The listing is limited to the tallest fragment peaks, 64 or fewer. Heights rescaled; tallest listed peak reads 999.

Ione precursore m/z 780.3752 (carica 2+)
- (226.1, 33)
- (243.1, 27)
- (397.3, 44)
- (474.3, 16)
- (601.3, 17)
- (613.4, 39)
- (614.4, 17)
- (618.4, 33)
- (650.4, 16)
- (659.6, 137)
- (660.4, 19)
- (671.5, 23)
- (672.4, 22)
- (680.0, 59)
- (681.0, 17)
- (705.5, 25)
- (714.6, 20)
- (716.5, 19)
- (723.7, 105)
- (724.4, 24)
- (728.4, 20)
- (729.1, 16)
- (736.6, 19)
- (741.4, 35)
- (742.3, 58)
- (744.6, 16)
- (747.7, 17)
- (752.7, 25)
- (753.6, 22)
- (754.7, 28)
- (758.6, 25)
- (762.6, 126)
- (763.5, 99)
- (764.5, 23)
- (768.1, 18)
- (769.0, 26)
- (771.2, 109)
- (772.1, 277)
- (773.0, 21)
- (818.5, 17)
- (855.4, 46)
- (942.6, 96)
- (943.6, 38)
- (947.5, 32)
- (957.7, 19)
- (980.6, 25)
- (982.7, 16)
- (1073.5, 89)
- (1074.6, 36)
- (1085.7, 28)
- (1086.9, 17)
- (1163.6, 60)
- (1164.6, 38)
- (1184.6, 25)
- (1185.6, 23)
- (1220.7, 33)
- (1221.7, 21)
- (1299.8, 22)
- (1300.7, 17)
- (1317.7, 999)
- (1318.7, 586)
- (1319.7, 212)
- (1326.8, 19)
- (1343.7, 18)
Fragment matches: {"y_3 +YSK": 397.3, "y_5 +TD": 613.4, "y_6 +E": 742.3, "y_7 +L": 855.4, "y_8 +S": 942.6, "y_9 +M": 1073.5, "y_10 +F": 1220.7, "y_11 +P": 1317.7, "y_11(2+)": 659.6, "y_12(2+) +K": 723.7, "b_2 +NK": 243.1, "b_5 +PFM": 618.4, "b_6 +S": 705.5, "b_7 +L": 818.5, "b_8 +E": 947.5, "b_10 +TD": 1163.6, "y_6-H2O": 724.4, "y_11-H2O": 1299.8, "b_2-NH3": 226.1, "p-H2O(2+)": 771.2, "y_5 13C": 614.4, "y_8 13C": 943.6, "y_9 13C": 1074.6, "b_10 13C": 1164.6, "y_10 13C": 1221.7, "y_11 13C": 1318.7}
Suggested sequence: NKPFMSLETDYSK
Confidence in the match: confident, 99%
PTMs: none; Matched intensity: 65%; Bonds covered: 9 of 12; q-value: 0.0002; Source protein: 2-hydroxyacyl-CoA dehydratase (CD630_17490, Q186V7); Position in protein: 354-366; Taxon: Clostridioides difficile; Residues whose order the peaks leave open: T9-D10, Y11-K13

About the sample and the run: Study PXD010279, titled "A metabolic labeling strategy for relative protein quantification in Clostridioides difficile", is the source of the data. Sample origin: Clostridioides difficile 630. Cytosolic protein from sonicated cells, 14N sample mixed 1:1 with 15N heavy standard, SDS-PAGE with 10 gel slices, in-gel trypsin digestion, iRT peptides; nanoLC C18 80 min gradient, LTQ Orbitrap Velos Pro, top-20 DDA. Sample details: strain: 630Δerm; material: cells; extract: cytosolic protein fraction; medium: brain heart infusion (BHI) complex medium; time: late exponential phase; internal standard: 15N-labelled cells grown on 15N-CDCM. Cleaved with trypsin. MS2 spectra: CID, acquired on LTQ Orbitrap Velos. Low-resolution MS/MS; allow 0.5 m/z on fragment masses.